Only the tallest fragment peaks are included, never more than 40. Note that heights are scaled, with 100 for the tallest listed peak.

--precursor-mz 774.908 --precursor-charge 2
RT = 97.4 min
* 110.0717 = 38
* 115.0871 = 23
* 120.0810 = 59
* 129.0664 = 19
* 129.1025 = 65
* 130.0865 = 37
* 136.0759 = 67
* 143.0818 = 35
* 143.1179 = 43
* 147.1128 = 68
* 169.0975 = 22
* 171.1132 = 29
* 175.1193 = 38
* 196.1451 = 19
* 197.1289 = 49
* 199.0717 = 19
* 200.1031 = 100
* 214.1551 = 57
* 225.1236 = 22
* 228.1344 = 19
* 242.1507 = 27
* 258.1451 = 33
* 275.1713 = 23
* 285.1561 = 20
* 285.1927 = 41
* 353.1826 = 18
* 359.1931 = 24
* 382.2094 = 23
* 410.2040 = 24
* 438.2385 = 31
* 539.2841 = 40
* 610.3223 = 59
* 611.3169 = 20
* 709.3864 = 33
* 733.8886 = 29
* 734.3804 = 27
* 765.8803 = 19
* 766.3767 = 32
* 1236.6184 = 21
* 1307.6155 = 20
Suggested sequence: AAGLNADNLVATYQK - near certain, 99%
Modifications: none
Intensity explained: 59%
Bond coverage: 9 of 14
Protein: Large ribosomal subunit protein uL18 (rpl-5, P49405)
Organism: Caenorhabditis elegans
Cleavage: one end was not made by the enzyme
Stretches of unproven order: N5-L9
Peak labels:
115.0871 a(2)+
129.0664 int AG
129.1025 y(1)-H2O+
130.0865 y(1)-NH3+
136.0759 immonium Y
143.0818 b(2)+
143.1179 int GL-CO
147.1128 y(1)+
171.1132 int GL
200.1031 b(3)+
228.1344 int LN
242.1507 int AGL
258.1451 y(2)-NH3+
275.1713 y(2)+
285.1561 int GLN
410.2040 b(5)-NH3+
438.2385 y(3)+
539.2841 y(4)+
610.3223 y(5)+
709.3864 y(6)+
1236.6184 y(11)+

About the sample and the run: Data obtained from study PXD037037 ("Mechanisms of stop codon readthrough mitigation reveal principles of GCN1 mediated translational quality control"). The study's record names Caenorhabditis elegans and Homo sapiens. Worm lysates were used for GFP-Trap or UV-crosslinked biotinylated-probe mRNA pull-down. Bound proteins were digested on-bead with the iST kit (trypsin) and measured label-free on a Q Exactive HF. For digestion, trypsin was used. Precursors were fragmented using HCD; instrument: Q Exactive HF.